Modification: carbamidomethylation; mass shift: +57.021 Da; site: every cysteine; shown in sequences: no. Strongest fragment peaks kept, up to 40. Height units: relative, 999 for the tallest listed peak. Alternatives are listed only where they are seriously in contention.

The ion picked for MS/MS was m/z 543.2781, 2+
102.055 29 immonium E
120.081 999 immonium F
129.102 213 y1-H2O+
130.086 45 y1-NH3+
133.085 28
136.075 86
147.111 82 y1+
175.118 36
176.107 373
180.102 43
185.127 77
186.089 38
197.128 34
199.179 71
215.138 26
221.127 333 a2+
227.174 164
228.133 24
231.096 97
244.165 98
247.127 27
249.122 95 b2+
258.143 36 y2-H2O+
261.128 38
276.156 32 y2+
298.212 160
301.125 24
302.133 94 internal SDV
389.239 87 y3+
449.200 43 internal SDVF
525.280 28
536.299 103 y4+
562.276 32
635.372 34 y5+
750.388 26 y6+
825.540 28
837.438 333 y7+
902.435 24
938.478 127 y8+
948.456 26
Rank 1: FTSDVFLEK (99%)
Monoisotopic mass: 1084.5441 Da
Error: -2.2 ppm
Bonds covered: 8 of 8
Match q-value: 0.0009
Protein's organism: Bacillus subtilis
Observed mass: 1084.542 Da
Order not fixed by the main ion series: none

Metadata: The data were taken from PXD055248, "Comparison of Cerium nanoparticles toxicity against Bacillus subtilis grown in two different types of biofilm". Taxon: Bacillus subtilis. Sample conditions: strain: NCIB3610. Enzymatic digestion was performed using trypsin. The instrument was Q Exactive.